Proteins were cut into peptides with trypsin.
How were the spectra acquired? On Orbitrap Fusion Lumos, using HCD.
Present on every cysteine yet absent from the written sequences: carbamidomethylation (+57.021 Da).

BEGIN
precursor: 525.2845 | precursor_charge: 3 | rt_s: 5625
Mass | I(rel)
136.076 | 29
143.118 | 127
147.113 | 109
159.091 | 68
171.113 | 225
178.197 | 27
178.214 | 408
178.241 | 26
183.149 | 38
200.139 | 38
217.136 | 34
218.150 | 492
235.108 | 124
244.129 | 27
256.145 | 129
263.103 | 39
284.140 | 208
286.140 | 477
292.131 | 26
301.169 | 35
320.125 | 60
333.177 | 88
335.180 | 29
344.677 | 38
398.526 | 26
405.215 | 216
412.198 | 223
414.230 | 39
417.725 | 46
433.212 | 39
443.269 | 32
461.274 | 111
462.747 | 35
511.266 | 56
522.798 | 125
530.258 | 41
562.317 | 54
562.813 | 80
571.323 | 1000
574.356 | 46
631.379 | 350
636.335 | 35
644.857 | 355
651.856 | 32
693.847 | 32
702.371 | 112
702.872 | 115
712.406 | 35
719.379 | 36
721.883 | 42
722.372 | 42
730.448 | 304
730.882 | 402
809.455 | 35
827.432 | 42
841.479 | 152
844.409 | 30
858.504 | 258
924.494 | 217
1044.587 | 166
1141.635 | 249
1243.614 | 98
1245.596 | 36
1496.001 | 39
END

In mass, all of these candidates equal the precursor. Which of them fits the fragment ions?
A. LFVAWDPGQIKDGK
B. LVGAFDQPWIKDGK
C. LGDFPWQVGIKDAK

Choice C (LGDFPWQVGIKDAK).

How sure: 99%
Assigned peaks: 147.11 y1, 218.15 y2, 333.18 y3, 461.27 y4, 574.36 y5, 631.38 y6, 730.45 y7, 858.50 y8, 1044.59 y9, 522.80 y9(2+), 1141.64 y10, 571.32 y10(2+), 644.86 y11(2+), 702.37 y12(2+), 730.88 y13(2+), 171.11 b2, 286.14 b3, 433.21 b4, 530.26 b5, 844.41 b7, 200.14 y2-H2O, 841.48 y8-NH3, 562.32 y10-H2O(2+), 562.81 y10-NH3(2+), 721.88 y13-H2O(2+), 722.37 y13-NH3(2+), 143.12 a2, 405.22 a4, 235.11 int. DF-CO, 244.13 int. KD, 256.15 int. PW-CO, 263.10 int. DF, 284.14 int. PW, 320.13 int. GDF, 412.20 int. PWQ, 511.27 int. PWQV, 159.09 imm W, 702.87 y12(2+)+i